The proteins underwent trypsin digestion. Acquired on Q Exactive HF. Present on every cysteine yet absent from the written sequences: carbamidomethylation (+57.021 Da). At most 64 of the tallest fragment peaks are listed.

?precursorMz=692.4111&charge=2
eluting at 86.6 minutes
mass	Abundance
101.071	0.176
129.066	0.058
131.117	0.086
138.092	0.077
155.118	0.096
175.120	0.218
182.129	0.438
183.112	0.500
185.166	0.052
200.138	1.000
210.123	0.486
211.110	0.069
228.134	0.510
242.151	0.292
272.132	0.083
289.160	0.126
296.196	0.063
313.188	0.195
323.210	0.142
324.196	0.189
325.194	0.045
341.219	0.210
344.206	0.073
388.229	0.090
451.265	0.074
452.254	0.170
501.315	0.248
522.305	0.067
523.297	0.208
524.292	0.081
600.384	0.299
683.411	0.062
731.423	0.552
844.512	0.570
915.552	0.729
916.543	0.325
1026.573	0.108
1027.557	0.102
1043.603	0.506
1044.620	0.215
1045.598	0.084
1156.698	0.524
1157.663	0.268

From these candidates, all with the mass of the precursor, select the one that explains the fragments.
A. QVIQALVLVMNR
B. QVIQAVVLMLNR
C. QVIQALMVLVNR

(C)

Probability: 99%
Peak annotations:
101.071	a1+
175.120	y1+
200.138	a2+
210.123	b2-H2O+
211.110	b2-NH3+
228.134	b2+
242.151	IQ internal
272.132	y2-NH3+
289.160	y2+
313.188	IQA internal
323.210	b3-H2O+
324.196	b3-NH3+
341.219	b3+
388.229	y3+
451.265	b4-H2O+
452.254	b4-NH3+
501.315	y4+
522.305	y9++
600.384	y5+
683.411	precursor-H2O++
731.423	y6+
844.512	y7+
915.552	y8+
1026.573	y9-NH3+
1043.603	y9+
1156.698	y10+